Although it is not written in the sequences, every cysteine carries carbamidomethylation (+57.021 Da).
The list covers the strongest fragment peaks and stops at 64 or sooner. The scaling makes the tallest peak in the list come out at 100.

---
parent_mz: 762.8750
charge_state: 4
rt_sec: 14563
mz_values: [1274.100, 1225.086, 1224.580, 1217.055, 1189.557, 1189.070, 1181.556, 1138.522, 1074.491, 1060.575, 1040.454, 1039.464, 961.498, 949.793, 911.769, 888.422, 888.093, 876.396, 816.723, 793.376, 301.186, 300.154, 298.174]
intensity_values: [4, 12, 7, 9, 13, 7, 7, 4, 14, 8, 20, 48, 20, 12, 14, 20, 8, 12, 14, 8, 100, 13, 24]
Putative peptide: TTLADVAGCDEAKEEVGELVEFLRDPGK
Match confidence: 90%
Elemental formula: C130H210N34O48S | Precursor mass error: -1.6 ppm | Bonds covered: 8 of 27 | Protein's organism: Pseudomonas putida | Neutral mass: 3047.471 Da | Order not shown by the fragments: T1-L3, G8-L19, E21-D25, P26-K28
Ions assigned: 298.174 [b3-H2O] | 300.154 [int. LAD] | 301.186 [y3] | 816.723 [y22³⁺] | 888.093 [y24³⁺] | 888.422 [y24³⁺ 13C] | 911.769 [y25³⁺] | 961.498 [y8] | 1060.575 [y9] | 1189.070 [y21²⁺] | 1224.580 [y22²⁺] | 1225.086 [y22²⁺ 13C] | 1274.100 [y23²⁺]

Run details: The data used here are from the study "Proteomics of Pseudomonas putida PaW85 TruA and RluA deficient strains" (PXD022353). This sample is of Pseudomonas putida KT2440 origin. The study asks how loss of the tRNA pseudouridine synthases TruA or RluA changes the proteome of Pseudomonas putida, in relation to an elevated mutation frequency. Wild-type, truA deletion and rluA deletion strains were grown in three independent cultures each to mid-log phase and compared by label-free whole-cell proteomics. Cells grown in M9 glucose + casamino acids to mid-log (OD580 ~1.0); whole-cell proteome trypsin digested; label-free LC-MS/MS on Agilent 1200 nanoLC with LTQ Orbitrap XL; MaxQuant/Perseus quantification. Sample conditions: strain: PaW85 (KT2440 isogenic); material: whole cells; genotype: wild type; medium: M9 glucose + casamino acids; time: mid-log phase. The proteins underwent trypsin digestion. Instrument: LTQ Orbitrap XL.